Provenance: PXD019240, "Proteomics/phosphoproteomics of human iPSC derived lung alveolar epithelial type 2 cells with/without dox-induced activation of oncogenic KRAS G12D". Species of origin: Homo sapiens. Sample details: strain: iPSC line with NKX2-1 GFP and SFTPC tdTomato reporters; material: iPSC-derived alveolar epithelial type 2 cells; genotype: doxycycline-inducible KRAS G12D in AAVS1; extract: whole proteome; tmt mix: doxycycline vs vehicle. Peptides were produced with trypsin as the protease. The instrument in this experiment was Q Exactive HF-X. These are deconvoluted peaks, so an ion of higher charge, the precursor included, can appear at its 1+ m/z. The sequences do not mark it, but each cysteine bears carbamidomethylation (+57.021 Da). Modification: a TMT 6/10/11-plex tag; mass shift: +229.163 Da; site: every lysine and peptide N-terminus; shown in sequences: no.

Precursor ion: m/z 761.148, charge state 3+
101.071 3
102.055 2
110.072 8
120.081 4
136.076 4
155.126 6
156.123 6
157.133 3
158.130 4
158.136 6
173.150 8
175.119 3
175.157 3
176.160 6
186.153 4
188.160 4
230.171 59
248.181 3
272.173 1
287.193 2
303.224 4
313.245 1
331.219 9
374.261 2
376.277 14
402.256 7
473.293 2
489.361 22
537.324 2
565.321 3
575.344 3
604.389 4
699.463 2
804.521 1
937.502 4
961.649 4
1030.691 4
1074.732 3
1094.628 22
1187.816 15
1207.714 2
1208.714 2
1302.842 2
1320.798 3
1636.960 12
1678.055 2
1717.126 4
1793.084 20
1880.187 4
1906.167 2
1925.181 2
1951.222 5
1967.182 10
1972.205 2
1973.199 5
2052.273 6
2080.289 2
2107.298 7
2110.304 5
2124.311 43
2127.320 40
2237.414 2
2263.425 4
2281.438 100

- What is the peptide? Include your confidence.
  TAYGKDLIKDLK
Match probability: 0.99

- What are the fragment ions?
  376.277 [y1] | 489.361 [y2] | 604.389 [y3] | 961.649 [y4] | 1074.732 [y5] | 1187.816 [y6] | 1302.842 [y7] | 1717.126 [y9] | 1880.187 [y10] | 1951.222 [y11] | 331.219 [b1] | 402.256 [b2] | 565.321 [b3] | 1094.628 [b6] | 1207.714 [b7] | 1320.798 [b8] | 1678.055 [b9] | 1793.084 [b10] | 1906.167 [b11] | 303.224 [a1] | 374.261 [a2] | 537.324 [a3] | 2281.438 [prec] | 699.463 [int. KDLI] | 136.076 [immonium Y] | 230.171 [cleaved tag] | 1208.714 [b7 13C]

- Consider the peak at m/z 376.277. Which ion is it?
  Peak at m/z 376.277, assigned y1: the last residue (K), charge 1+.

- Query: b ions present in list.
  b1, b2, b3, b6, b7, b8, b9, b10 and b11.